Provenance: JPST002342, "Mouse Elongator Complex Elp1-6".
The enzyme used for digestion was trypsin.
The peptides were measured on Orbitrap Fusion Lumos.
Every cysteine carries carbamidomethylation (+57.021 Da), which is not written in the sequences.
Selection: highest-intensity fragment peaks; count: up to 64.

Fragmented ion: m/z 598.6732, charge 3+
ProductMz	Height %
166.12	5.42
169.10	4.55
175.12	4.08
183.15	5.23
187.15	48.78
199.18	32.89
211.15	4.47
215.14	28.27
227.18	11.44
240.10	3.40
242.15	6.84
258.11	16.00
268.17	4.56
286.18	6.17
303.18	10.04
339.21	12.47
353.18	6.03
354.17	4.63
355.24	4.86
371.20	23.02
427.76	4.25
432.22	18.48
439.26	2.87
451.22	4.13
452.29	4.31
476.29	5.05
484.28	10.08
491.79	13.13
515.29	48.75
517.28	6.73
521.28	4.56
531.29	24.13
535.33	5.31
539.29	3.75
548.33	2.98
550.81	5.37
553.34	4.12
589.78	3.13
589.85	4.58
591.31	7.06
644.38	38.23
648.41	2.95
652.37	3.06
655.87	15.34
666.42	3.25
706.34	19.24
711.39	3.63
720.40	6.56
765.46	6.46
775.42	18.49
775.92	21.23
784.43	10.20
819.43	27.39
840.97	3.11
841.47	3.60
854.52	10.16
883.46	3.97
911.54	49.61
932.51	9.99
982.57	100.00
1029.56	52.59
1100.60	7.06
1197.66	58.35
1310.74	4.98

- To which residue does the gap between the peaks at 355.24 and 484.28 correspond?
  Here the gap is 129.04, a match for glutamate (E) with its residue mass of 129.04.

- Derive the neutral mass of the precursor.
  The neutral mass is 1792.998 Da, from (m/z − 1.00728) × 3.

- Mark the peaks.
  int. PA: 169.10
int. LP-CO: 183.15
a2: 199.18
int. LP: 211.15
b2: 227.18
int. QE-H2O: 240.10
int. LQ: 242.15
int. QE: 258.11
int. LQE-H2O: 353.18
b3: 355.24
int. LQE: 371.20
int. PLLD: 439.26
y4: 476.29
b4: 484.28
y9²⁺: 515.29
y10²⁺: 550.81
y5: 591.31
y12²⁺: 655.87
y6: 706.34
y13-H2O²⁺: 711.39
y13²⁺: 720.40
b7: 765.46
y14-H2O²⁺: 775.42
y14-NH3²⁺: 775.92
y14²⁺: 784.43
y7: 819.43
y15²⁺: 840.97
y15²⁺+i: 841.47
y8: 932.51
y9: 1029.56
y10: 1100.60
y11: 1197.66
y12: 1310.74

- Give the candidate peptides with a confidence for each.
  1. ILQELPAPLLDDNSKK - 99%

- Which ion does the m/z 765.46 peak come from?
  What appears at m/z 765.46 is b7, namely the first 7 residues (ILQELPA), charge 1+.

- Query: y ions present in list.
  y4, y5, y6, y7, y8, y9, y10, y11, y12, y13, y14 and y15.

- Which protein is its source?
  Elongator complex protein 4 (Elp4, Q9ER73), residues 124 to 139.

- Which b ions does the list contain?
  b2, b3, b4 and b7.